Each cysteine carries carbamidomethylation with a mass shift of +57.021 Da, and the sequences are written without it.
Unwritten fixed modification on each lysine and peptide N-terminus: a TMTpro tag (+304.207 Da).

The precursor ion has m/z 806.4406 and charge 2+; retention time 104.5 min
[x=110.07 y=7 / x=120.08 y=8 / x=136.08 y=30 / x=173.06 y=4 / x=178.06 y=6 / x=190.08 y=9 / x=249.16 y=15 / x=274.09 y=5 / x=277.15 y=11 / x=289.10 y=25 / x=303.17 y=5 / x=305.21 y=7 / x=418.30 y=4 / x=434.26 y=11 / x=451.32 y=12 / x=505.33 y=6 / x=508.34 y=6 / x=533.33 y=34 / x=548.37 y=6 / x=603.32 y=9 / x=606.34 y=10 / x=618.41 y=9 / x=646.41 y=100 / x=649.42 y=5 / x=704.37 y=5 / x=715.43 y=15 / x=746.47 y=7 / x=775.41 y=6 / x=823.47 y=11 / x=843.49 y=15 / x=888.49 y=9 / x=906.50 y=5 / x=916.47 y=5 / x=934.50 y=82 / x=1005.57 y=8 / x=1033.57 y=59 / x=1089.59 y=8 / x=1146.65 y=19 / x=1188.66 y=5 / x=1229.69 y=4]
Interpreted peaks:
ion	m/z
immonium Y	136.08
y2-NH3	173.06
y2	190.08
internal LY-CO	249.16
internal LY	277.15
internal CQ	289.10
y3	303.17
whole tag	305.21
b1	434.26
a2	505.33
b2	533.33
a3	618.41
b3	646.41
a5	906.50
b5	934.50
a6	1005.57
b6	1033.57
b7	1146.65
Call: EVICQVLYLGN
ID confidence: 99%
Mods: only the fixed ones; Chemical formula: C66[13C]7H119N15[15N]2O21S; Precursor mass error: +0.2 ppm; Intensity explained: 72%; From protein: OX-2 membrane glycoprotein (Cd200, P04218); Species: Rattus norvegicus; Measured neutral mass: 1610.867 Da; Order not fixed by the main ion series: C4-Q5, G10-N11

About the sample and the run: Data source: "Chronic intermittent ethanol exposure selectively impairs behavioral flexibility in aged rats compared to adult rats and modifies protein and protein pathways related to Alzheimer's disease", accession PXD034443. Sample organism: Rattus norvegicus. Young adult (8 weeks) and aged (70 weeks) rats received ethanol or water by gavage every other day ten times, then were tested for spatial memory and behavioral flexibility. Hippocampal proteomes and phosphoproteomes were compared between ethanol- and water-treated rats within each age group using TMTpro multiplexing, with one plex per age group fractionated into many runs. Experimental condition: material: hippocampus; time: young adult (8 weeks old at start); tmt mix: ethanol gavage and water gavage rats; fraction: 9. The proteins were cleaved with trypsin. MS/MS acquired on Q Exactive HF.